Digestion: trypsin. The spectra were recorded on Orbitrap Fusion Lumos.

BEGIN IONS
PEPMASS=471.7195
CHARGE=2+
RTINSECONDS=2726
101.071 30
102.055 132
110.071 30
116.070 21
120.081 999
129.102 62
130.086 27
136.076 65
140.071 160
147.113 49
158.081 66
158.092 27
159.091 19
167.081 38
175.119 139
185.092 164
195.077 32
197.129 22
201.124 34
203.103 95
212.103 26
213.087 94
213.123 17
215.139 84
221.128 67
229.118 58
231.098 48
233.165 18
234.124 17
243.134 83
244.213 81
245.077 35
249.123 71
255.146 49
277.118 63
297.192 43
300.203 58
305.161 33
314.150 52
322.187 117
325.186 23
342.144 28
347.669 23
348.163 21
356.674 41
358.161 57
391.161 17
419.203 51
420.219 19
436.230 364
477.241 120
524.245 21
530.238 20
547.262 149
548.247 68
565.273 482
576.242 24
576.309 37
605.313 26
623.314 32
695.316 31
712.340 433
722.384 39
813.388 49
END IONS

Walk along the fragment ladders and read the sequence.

The precursor's neutral mass is 941.424 Da, given m/z 471.7195 and charge 2+.

y ions, from the C-terminus, starting at water plus a proton (19.018):
y1 175.119: +156.101 = R
y2 322.187: +147.068 = F
y3 436.230: +114.043 = N
y4 565.273: +129.043 = E
y5 712.340: +147.067 = F
y6 813.388: +101.048 = T
Gap between the last y ion and the whole peptide (MH+): 129.04 = E

The peptide that matches is ETFENFR, with a calculated mass of 941.424 Da.

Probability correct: 0.99
Labelled peaks: {"175.119": "y1", "322.187": "y2", "436.230": "y3", "565.273": "y4", "712.340": "y5", "356.674": "y5(2+)", "813.388": "y6", "231.098": "b2", "158.092": "y1-NH3", "305.161": "y2-NH3", "419.203": "y3-NH3", "547.262": "y4-H2O", "548.247": "y4-NH3", "695.316": "y5-NH3", "347.669": "y5-H2O(2+)", "348.163": "y5-NH3(2+)", "213.087": "b2-H2O", "102.055": "a1", "203.103": "a2", "221.128": "int. TF-CO", "249.123": "int. TF", "277.118": "int. FE", "391.161": "int. FEN", "120.081": "imm(F)"}
Likely co-fragmented peptide: GSIHEVVLVGGSTR/3 at m/z 470.93, with y4 420.219, y5 477.241, b5 524.245, y6 576.309, b6 623.314, b7 722.384